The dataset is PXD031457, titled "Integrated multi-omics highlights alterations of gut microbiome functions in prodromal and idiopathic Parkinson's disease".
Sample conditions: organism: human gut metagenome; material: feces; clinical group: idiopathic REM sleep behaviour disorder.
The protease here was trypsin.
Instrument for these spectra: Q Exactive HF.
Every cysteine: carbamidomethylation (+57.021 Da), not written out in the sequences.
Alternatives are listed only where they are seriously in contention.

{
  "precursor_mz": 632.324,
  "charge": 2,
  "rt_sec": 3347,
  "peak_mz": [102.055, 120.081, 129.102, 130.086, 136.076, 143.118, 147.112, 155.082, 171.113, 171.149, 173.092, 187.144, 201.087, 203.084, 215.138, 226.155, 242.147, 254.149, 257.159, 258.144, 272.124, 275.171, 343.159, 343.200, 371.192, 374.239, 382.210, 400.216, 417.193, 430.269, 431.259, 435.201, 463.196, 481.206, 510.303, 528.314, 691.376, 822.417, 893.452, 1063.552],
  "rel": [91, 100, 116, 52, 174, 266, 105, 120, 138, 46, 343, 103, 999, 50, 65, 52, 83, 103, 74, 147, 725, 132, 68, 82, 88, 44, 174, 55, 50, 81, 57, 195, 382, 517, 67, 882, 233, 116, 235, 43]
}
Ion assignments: 147.11 y1 +K | 275.17 y2 +Q | 374.24 y3 +V | 431.26 y4 +G | 528.31 y5 +P | 691.38 y6 +Y | 822.42 y7 +M | 893.45 y8 +A | 1063.55 y10 +AV | 201.09 b2 +AE | 272.12 b3 +A | 371.19 b4 +V | 129.10 y1-H2O | 130.09 y1-NH3 | 257.16 y2-H2O | 258.14 y2-NH3 | 173.09 a2 | 143.12 int. AV-CO | 155.08 int. PG | 171.11 int. AV | 203.08 int. AM | 254.15 int. PGV | 382.21 int. PGVQ | 102.06 immonium E | 136.08 immonium Y
Possible identities:
  AEAVAMYPGVQK 0.99
Molecular formula: C56H90N14O17S | Matched intensity: 74% | Neutral mass: 1262.633 Da | Residues the ladder does not order: A1-E2